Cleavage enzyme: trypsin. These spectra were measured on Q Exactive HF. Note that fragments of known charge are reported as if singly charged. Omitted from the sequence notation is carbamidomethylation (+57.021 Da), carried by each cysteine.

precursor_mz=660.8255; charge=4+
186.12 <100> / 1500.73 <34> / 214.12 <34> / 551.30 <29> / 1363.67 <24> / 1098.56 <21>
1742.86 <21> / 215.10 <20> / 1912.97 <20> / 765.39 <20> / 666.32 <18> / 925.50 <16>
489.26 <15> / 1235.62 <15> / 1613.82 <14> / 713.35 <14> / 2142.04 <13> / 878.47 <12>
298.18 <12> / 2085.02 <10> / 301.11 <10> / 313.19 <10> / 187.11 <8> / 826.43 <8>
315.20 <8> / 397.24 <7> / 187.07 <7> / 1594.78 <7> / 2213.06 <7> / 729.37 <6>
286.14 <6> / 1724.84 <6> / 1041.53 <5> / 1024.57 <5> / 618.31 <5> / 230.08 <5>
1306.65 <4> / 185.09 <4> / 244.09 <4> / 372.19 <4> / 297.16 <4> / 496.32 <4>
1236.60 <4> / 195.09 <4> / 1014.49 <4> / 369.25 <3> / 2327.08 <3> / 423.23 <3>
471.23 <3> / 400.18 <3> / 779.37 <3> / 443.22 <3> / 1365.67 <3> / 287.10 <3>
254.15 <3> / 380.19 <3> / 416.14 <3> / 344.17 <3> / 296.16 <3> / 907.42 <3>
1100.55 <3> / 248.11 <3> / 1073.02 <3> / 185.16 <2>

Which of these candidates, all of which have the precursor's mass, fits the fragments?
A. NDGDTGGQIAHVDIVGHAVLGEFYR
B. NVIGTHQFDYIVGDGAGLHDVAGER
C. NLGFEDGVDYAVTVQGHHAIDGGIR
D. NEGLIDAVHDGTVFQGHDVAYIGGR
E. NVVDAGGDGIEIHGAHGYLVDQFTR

The answer is NVVDAGGDGIEIHGAHGYLVDQFTR, option E.

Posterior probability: 0.99
Explained peaks:
186.12  a2
187.07  internal DA
187.11  internal VD-CO
195.09  internal HG
214.12  b2
215.10  internal VD
230.08  internal GGD
244.09  internal DQ
286.14  internal VDA
287.10  internal GGDG
296.16  b3-NH3
301.11  internal DAGG
313.19  b3
380.19  internal EIH
423.23  y3
551.30  y4
618.31  y10++
666.32  y5
765.39  y6
878.47  y7
1014.49  y18++
1041.53  y8
1098.56  y9
1235.62  y10
1306.65  y11
1363.67  y12
1500.73  y13
1613.82  y14
1724.84  y15-H2O
1742.86  y15
1912.97  y17
2085.02  y19
2142.04  y20
2213.06  y21